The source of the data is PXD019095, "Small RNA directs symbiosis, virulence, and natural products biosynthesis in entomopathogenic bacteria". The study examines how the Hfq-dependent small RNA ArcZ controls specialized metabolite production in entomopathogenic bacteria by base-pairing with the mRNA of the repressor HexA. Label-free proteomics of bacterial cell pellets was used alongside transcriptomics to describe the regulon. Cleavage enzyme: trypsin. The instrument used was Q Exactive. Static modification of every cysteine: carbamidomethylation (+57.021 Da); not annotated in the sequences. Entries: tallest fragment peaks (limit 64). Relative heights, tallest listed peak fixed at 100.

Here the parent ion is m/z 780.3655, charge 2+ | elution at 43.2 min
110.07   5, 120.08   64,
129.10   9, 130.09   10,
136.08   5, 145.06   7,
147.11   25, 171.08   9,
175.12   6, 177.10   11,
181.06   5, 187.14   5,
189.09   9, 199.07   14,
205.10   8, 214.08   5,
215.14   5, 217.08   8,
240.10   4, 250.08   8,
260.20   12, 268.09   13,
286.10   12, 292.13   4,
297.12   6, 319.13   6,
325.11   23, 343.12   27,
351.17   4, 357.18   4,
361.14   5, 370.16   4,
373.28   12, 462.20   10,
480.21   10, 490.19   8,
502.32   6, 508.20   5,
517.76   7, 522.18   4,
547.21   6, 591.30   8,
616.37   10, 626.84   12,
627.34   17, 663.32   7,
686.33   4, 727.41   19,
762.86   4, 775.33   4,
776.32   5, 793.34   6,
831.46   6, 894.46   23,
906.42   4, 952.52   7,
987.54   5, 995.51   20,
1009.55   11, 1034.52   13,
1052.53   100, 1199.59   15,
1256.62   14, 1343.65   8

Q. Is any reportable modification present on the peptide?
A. None to report.

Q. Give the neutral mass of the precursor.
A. That works out to 1558.716 Da: (m/z − 1.00728) × 2.

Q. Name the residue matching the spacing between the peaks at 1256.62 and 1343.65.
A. Between the peaks lies a gap of 87.03, matching serine (S), for which the residue mass is 87.03.

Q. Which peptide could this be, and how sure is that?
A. ESSGFGTDYNELIK
ID confidence: 99%
Other possibilities: none

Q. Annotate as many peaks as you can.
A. F immonium 120.08; y1-H2O 129.10; y1-NH3 130.09; Y immonium 136.08; int(SG) 145.06; y1 147.11; int(GF-CO) 177.10; a2 189.09; b2-H2O 199.07; int(GF) 205.10; b2 217.08; y2 260.20; b3-H2O 286.10; int(SGF) 292.13; b4-H2O 343.12; int(NEL) 357.18; b4 361.14; y3 373.28; a5 480.21; b5-H2O 490.19; y4 502.32; b5 508.20; y9-H2O++ 517.76; int(DYNE) 522.18; b6-H2O 547.21; y10-H2O++ 591.30; y5 616.37; y12-H2O++ 663.32; y7 894.46; y8 995.51; y9-H2O 1034.52; y9 1052.53; y10 1199.59; y11 1256.62; y12 1343.65